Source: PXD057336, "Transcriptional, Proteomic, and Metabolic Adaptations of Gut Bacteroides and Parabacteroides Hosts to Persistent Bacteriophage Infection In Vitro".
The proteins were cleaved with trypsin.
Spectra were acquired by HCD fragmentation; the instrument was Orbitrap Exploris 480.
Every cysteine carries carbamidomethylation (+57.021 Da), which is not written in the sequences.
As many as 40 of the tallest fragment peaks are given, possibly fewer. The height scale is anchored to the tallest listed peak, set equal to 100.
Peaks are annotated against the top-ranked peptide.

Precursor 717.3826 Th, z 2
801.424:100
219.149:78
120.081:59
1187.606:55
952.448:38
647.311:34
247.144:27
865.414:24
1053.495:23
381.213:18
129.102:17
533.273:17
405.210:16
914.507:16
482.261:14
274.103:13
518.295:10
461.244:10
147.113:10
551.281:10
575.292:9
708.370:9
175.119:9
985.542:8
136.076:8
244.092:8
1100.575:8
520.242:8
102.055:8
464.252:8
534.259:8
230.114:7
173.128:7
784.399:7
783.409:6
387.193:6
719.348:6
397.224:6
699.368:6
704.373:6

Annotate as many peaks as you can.
m/z 147.113: y1 +K
m/z 405.210: y4 +SNG
m/z 518.295: y5 +L
m/z 704.373: y6 +W
m/z 801.424: y7 +P
m/z 914.507: y8 +L
m/z 985.542: y9 +A
m/z 1100.575: y10 +D
m/z 1187.606: y11 +S
m/z 247.144: b2 +FV
m/z 520.242: b5 +SDA
m/z 129.102: y1-H2O
m/z 783.409: y7-H2O
m/z 784.399: y7-NH3
m/z 219.149: a2
m/z 708.370: p-H2O²⁺
m/z 274.103: int SDA
m/z 397.224: int LPW
m/z 120.081: Imm-F

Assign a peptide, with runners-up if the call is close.
FVSDALPWLSNGK
Confidence: 90%

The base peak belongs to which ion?
What appears at m/z 801.424 is y7, namely the last 7 residues (PWLSNGK), charge 1+.

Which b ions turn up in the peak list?
b2 and b5.